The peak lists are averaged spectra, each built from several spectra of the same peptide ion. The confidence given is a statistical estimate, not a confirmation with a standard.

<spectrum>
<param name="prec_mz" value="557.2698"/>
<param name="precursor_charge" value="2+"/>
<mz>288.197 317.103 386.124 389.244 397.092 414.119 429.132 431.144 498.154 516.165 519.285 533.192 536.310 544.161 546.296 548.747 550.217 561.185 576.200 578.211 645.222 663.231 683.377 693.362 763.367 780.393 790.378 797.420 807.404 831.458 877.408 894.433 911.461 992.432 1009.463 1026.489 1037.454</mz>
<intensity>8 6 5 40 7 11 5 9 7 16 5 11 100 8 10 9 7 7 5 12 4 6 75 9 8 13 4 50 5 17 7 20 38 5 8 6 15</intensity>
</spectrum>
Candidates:
  SDNNFFTIR - 99%
Modified residues: none; Theoretical neutral mass: 1112.5251 Da; Explained intensity: 73%; Bond coverage: 7 of 8; Order not shown by the fragments: I8-R9
Peak identities: {"288.197": "y2", "317.103": "b3", "389.244": "y3", "414.119": "b4-NH3", "431.144": "b4", "519.285": "y4-NH3", "536.310": "y4", "548.747": "precursor-NH3++", "550.217": "a5", "561.185": "b5-NH3", "578.211": "b5", "683.377": "y5", "780.393": "y6-NH3", "797.420": "y6", "894.433": "y7-NH3", "911.461": "y7", "1009.463": "y8-NH3", "1026.489": "y8"}

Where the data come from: This sample is of Zea mays origin. Fragmentation: CID.